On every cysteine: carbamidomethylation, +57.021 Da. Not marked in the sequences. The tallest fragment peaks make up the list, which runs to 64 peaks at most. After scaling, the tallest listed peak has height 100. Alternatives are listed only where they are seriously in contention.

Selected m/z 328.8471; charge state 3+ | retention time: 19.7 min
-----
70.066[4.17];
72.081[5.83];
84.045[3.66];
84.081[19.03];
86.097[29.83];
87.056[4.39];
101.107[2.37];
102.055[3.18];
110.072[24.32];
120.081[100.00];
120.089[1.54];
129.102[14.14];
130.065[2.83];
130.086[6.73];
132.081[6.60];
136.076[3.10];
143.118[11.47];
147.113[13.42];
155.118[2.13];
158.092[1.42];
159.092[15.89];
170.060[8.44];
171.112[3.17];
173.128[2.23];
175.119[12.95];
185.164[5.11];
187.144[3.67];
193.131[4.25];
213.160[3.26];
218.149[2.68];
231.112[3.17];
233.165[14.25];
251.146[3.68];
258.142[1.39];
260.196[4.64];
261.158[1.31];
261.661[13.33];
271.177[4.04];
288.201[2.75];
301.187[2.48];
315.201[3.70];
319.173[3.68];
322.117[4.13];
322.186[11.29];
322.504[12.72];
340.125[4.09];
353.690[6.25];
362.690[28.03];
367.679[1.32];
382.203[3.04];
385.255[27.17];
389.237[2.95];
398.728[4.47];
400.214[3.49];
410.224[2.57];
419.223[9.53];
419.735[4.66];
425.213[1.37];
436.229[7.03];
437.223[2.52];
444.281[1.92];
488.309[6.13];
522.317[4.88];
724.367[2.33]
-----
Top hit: FLSDHPIR
Assignment confidence: very high
Formula: C45H69N13O12
Calculated monoisotopic mass: 983.5189 Da
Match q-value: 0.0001
Protein: Carboxylic ester hydrolase (PSYICH_LOCUS8688, A0A9P0CQY3)
Protein positions: 322-329
Taxon: Psylliodes chrysocephalus
Neutral mass: 983.519 Da
Order not shown by the fragments: F1-L2
Peak identities:
-----
70.066[4.17] (immonium P);
72.081[5.83] (?);
84.045[3.66] (?);
84.081[19.03] (?);
86.097[29.83] (immonium L/I);
87.056[4.39] (?);
101.107[2.37] (?);
102.055[3.18] (?);
110.072[24.32] (immonium H);
120.081[100.00] (immonium F);
120.089[1.54] (?);
129.102[14.14] (?);
130.065[2.83] (?);
130.086[6.73] (?);
132.081[6.60] (?);
136.076[3.10] (?);
143.118[11.47] (?);
147.113[13.42] (?);
155.118[2.13] (?);
158.092[1.42] (y1-NH3+);
159.092[15.89] (?);
170.060[8.44] (?);
171.112[3.17] (?);
173.128[2.23] (?);
175.119[12.95] (y1+);
185.164[5.11] (?);
187.144[3.67] (?);
193.131[4.25] (y3++);
213.160[3.26] (?);
218.149[2.68] (?);
231.112[3.17] (?);
233.165[14.25] (a2+);
251.146[3.68] (?);
258.142[1.39] (?);
260.196[4.64] (?);
261.158[1.31] (b2+);
261.661[13.33] (y4++);
271.177[4.04] (y2-NH3+);
288.201[2.75] (y2+);
301.187[2.48] (?);
315.201[3.70] (?);
319.173[3.68] (y5++);
322.117[4.13] (?);
322.186[11.29] (?);
322.504[12.72] (?);
340.125[4.09] (internal SDH);
353.690[6.25] (y6-H2O++);
362.690[28.03] (y6++);
367.679[1.32] (?);
382.203[3.04] (?);
385.255[27.17] (y3+);
389.237[2.95] (?);
398.728[4.47] (?);
400.214[3.49] (?);
410.224[2.57] (y7-H2O++);
419.223[9.53] (?);
419.735[4.66] (?);
425.213[1.37] (?);
436.229[7.03] (?);
437.223[2.52] (?);
444.281[1.92] (?);
488.309[6.13] (?);
522.317[4.88] (y4+);
724.367[2.33] (y6+)
-----

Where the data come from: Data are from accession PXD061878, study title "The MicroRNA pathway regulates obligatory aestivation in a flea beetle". This one is from Psylliodes chrysocephalus. Whole bodies of four females pooled, urea/thiourea extraction, chloroform/methanol precipitation, trypsin digestion in RapiGest, C18 StageTip cleanup; nano-LC reversed phase on Q Exactive HF, data-dependent top-10 HCD, label-free quantification in MaxQuant. Protease for the digest: trypsin. Fragmented by HCD.